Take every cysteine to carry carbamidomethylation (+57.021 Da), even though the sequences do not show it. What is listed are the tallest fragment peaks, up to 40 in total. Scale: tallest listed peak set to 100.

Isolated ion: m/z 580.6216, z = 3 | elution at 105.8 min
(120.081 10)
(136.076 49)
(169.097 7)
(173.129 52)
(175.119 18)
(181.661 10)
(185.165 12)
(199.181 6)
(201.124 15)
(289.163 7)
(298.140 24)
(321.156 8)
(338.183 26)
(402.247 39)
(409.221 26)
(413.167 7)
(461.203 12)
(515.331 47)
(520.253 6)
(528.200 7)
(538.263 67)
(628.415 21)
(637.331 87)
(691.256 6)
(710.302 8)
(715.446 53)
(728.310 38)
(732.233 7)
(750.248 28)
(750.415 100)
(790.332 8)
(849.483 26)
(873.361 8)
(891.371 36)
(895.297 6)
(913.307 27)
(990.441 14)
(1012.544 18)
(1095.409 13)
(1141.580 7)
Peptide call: SLDDPAEYVLVESFR (prob. 99%)
Monoisotopic mass: 1738.8414 Da
Error: +0.9 ppm
Explained intensity: 66%
Cleavages seen: 9 of 14
Source protein: Conserved protein (Rv1117, O06569)
Precursor neutral mass: 1738.843 Da
Residues whose order the peaks leave open: S1-L2, D3-A6, S13-F14
Fragment assignments:
(120.081 10) [imm F]
(136.076 49) [imm Y]
(169.097 7) [PA internal]
(173.129 52) [a2]
(175.119 18) [y1]
(181.661 10) [?]
(185.165 12) [?]
(199.181 6) [?]
(201.124 15) [b2]
(289.163 7) [?]
(298.140 24) [b3-H2O]
(321.156 8) [?]
(338.183 26) [?]
(402.247 39) [?]
(409.221 26) [y3]
(413.167 7) [b4-H2O]
(461.203 12) [PAEY internal]
(515.331 47) [?]
(520.253 6) [y4-H2O]
(528.200 7) [?]
(538.263 67) [y4]
(628.415 21) [?]
(637.331 87) [y5]
(691.256 6) [?]
(710.302 8) [b7-H2O]
(715.446 53) [?]
(728.310 38) [b7]
(732.233 7) [?]
(750.248 28) [?]
(750.415 100) [y6]
(790.332 8) [?]
(849.483 26) [y7]
(873.361 8) [b8-H2O]
(891.371 36) [b8]
(895.297 6) [?]
(913.307 27) [?]
(990.441 14) [b9]
(1012.544 18) [y8]
(1095.409 13) [?]
(1141.580 7) [y9]
Likely interfering peptide: M[+15.9949]PCTEDYLSLILNR (3+, m/z 580.95): 289.16 (y2) | 402.25 (y3) | 515.33 (y4) | 628.42 (y5) | 715.45 (y6) | 750.25 (b6) | 913.31 (b7)

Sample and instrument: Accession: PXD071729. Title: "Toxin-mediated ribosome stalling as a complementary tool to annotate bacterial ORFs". The sample was obtained from Mycobacterium tuberculosis H37Rv. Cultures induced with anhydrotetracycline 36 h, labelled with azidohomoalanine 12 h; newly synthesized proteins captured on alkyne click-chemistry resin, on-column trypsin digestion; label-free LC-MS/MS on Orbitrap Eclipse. The peptides come from proteins digested with trypsin. The experiment used Orbitrap Eclipse as its mass spectrometer.